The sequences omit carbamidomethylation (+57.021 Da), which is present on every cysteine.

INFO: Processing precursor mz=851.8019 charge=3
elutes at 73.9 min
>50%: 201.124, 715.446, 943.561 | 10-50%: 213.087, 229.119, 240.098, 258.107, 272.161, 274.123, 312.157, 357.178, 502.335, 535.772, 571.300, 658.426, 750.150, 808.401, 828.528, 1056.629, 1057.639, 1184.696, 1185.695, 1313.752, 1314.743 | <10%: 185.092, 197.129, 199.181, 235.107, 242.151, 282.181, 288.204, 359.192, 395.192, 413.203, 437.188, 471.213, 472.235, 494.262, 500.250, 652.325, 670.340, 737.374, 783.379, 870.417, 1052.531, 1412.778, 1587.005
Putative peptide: TVASPDVTVEAAVEQIDIGGVTLLR
Confidence: 0.99
Lower-ranked matches: -
Modifications: none
Formula: C111H189N29O39
Error: +5.5 ppm
Share of listed intensity explained: 70%
Backbone bonds with an ion: 13 of 24
Species: Mus musculus
Precursor neutral mass: 2552.384 Da
Peak assignments: 715.45 [y7]; 943.56 [y9]; 201.12 [b2]; 828.53 [y8]; 658.43 [y6]; 240.10 [int(EQ-18)]; 213.09 [int(PD)]; 502.34 [y4]; 1056.63 [y10]; 229.12 [int(VE)]; 312.16 [int(PDV)]; 258.11 [int(EQ)]; 357.18 [int(VEQ)]; 1184.70 [y11]; 272.16 [b3]; 1313.75 [y12]; 652.33 [b7-18]; 670.34 [b7]; 1052.53 [b11-18]; 413.20 [int(PDVT)]; 288.20 [y2]; 359.19 [b4]; 242.15 [int(QI)]; 185.09 [int(SP)]

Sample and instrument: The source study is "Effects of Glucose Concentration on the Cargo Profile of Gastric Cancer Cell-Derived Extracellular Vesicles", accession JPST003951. Sample: Mus musculus. The sample: strain: GAN-KP gastric cancer cells; material: extracellular vesicles from conditioned medium. The proteins were cleaved with trypsin. Measured on Q Exactive.